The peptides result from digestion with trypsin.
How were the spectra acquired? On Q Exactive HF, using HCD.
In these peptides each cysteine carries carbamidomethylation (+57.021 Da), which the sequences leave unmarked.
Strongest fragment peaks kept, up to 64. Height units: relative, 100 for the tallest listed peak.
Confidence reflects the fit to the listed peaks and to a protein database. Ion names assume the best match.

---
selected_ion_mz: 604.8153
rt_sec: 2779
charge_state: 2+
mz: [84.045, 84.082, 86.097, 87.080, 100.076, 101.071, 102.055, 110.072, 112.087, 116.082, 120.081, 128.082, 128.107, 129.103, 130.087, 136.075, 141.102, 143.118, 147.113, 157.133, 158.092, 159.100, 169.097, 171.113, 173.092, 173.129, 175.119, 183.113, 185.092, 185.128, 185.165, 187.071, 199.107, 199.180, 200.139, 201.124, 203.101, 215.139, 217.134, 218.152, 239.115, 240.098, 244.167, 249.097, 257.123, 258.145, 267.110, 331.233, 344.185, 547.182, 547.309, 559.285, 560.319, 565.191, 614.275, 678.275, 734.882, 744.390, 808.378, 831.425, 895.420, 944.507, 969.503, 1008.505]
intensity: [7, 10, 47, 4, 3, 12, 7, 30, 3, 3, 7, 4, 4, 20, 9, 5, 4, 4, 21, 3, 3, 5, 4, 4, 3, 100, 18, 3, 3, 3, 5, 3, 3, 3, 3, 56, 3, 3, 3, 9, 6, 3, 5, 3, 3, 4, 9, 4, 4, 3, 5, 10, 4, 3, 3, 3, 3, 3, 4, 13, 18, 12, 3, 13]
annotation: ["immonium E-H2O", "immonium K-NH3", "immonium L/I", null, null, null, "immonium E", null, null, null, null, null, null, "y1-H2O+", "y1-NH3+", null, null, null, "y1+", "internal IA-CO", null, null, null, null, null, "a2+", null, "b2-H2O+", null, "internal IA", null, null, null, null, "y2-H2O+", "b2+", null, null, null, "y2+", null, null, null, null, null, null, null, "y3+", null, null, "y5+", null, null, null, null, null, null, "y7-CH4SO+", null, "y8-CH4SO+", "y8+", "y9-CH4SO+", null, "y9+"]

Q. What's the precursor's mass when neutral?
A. 1207.616 Da; that is (m/z − 1.00728) times 2.

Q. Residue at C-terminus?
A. It is lysine (K).

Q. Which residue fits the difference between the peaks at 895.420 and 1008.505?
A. The difference is 113.085, which corresponds to leucine or isoleucine (L/I), residue mass 113.084.

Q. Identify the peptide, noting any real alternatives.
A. TVISNM(ox)SEIAK (very strong, 99%)